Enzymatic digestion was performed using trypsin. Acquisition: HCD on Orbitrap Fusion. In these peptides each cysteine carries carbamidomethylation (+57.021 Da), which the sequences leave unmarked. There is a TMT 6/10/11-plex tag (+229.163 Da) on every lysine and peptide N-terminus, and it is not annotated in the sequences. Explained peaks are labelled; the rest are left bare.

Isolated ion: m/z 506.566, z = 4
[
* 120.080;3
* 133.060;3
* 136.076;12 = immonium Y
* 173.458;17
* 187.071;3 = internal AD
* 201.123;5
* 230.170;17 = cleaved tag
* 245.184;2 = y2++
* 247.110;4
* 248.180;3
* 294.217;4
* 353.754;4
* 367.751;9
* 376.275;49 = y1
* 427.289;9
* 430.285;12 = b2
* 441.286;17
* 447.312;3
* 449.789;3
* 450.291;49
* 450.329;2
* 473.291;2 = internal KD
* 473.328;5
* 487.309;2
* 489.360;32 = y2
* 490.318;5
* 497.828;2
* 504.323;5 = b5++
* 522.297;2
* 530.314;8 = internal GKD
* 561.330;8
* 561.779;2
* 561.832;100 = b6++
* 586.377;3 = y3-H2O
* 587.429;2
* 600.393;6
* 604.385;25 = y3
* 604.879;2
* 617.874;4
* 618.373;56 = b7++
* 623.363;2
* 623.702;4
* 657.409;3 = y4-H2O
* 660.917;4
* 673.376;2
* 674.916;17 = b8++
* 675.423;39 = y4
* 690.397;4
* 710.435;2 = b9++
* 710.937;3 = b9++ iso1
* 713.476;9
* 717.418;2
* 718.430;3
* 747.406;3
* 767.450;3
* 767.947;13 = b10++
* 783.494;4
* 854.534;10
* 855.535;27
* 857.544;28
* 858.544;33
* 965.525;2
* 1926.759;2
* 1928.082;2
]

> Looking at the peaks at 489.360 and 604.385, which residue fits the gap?
Gap 115.025: aspartate (D), residue mass 115.027.

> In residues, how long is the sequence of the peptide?
Number of residues: 12.

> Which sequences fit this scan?
SLYGKDLIADLK
Conf.: 0.99

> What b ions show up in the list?
b2, b5, b6, b7, b8, b9 and b10.